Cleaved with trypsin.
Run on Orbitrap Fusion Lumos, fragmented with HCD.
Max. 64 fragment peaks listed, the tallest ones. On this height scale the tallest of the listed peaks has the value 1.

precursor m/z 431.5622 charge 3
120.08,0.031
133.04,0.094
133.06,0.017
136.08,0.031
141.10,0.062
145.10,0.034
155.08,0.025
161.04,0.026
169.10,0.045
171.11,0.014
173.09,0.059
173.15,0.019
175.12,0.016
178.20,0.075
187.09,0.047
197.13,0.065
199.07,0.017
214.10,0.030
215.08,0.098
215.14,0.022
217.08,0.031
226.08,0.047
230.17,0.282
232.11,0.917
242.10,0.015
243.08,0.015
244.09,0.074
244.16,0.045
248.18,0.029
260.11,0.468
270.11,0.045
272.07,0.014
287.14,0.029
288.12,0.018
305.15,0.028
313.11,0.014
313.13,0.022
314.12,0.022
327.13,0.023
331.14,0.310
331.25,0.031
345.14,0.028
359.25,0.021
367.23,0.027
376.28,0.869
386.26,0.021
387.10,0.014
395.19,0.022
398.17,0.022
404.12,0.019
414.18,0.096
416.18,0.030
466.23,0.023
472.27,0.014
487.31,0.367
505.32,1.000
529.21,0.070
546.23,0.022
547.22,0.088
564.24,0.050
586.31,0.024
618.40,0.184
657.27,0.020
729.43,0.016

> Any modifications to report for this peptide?
Reportable modification: yes; carbamidomethylation on C1 and a TMT 6/10/11-plex tag on K9.

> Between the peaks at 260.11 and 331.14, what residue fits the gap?
Taking the difference yields 71.03, in agreement with alanine (A), residue mass 71.04.

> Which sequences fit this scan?
C[Carbamidomethyl]VATDQLEK[TMT6plex], probability 99%

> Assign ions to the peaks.
376.28 [y1] | 505.32 [y2] | 618.40 [y3] | 260.11 [b2] | 331.14 [b3] | 547.22 [b5] | 359.25 [y1-NH3] | 487.31 [y2-H2O] | 244.16 [y2-H2O^2] | 729.43 [y4-NH3] | 242.10 [b2-H2O] | 313.13 [b3-H2O] | 414.18 [b4-H2O] | 529.21 [b5-H2O] | 657.27 [b6-H2O] | 133.04 [a1] | 232.11 [a2] | 145.10 [internal AT-CO] | 155.08 [internal AT-H2O] | 171.11 [internal VA] | 173.09 [internal AT] | 199.07 [internal TD-H2O] | 217.08 [internal TD] | 244.09 [internal DQ] | 270.11 [internal ATD-H2O] | 288.12 [internal ATD] | 327.13 [internal TDQ-H2O] | 345.14 [internal TDQ] | 416.18 [internal ATDQ] | 230.17 [tag ion]

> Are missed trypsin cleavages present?
Count: 0.